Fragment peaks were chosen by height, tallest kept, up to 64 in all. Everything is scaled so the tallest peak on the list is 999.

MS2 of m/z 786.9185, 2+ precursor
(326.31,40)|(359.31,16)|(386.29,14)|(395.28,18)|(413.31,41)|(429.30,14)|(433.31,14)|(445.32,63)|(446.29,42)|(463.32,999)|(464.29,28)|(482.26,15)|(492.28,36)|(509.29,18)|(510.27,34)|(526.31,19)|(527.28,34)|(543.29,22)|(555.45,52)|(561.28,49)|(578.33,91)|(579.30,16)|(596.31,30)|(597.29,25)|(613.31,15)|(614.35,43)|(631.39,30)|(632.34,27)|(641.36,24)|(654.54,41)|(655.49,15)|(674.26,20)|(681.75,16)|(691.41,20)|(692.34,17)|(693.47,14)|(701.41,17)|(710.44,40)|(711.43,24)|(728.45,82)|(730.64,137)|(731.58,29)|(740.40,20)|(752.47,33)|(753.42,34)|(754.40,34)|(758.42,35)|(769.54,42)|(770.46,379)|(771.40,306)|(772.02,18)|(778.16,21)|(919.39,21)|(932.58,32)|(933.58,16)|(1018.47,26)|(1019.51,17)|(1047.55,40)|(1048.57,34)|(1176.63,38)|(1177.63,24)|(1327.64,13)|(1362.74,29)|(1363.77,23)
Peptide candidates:
1. LPWEDYDVPLVVK (90%)
Modified residues: none; Molecular formula: C76H113N15O21; Precursor mass error: -0.7 ppm; Intensity explained: 18%; Cleavages seen: 8 of 12; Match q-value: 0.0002; Observed mass: 1571.822 Da; Order not shown by the fragments: P9-K13
Annotated peaks:
(326.31,40) = unknown|(359.31,16) = unknown|(386.29,14) = unknown|(395.28,18) = unknown|(413.31,41) = unknown|(429.30,14) = unknown|(433.31,14) = unknown|(445.32,63) = unknown|(446.29,42) = unknown|(463.32,999) = unknown|(464.29,28) = unknown|(482.26,15) = unknown|(492.28,36) = unknown|(509.29,18) = unknown|(510.27,34) = unknown|(526.31,19) = b4|(527.28,34) = unknown|(543.29,22) = unknown|(555.45,52) = y5|(561.28,49) = unknown|(578.33,91) = unknown|(579.30,16) = unknown|(596.31,30) = unknown|(597.29,25) = unknown|(613.31,15) = unknown|(614.35,43) = unknown|(631.39,30) = unknown|(632.34,27) = unknown|(641.36,24) = b5|(654.54,41) = y6|(655.49,15) = y6 M+1|(674.26,20) = unknown|(681.75,16) = unknown|(691.41,20) = unknown|(692.34,17) = unknown|(693.47,14) = unknown|(701.41,17) = unknown|(710.44,40) = unknown|(711.43,24) = unknown|(728.45,82) = unknown|(730.64,137) = y12(2+)|(731.58,29) = unknown|(740.40,20) = unknown|(752.47,33) = y7-17|(753.42,34) = unknown|(754.40,34) = unknown|(758.42,35) = unknown|(769.54,42) = y7|(770.46,379) = unknown|(771.40,306) = unknown|(772.02,18) = unknown|(778.16,21) = p-18(2+)|(919.39,21) = b7|(932.58,32) = y8|(933.58,16) = y8 M+1|(1018.47,26) = b8|(1019.51,17) = b8 M+1|(1047.55,40) = y9|(1048.57,34) = unknown|(1176.63,38) = y10|(1177.63,24) = y10 M+1|(1327.64,13) = unknown|(1362.74,29) = y11|(1363.77,23) = y11 M+1

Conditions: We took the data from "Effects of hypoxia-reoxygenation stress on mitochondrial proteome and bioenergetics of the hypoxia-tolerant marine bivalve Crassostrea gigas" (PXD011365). Species: Magallana gigas. Digest: trypsin. Frag. method: CID. Fragment tolerance: 0.5 m/z.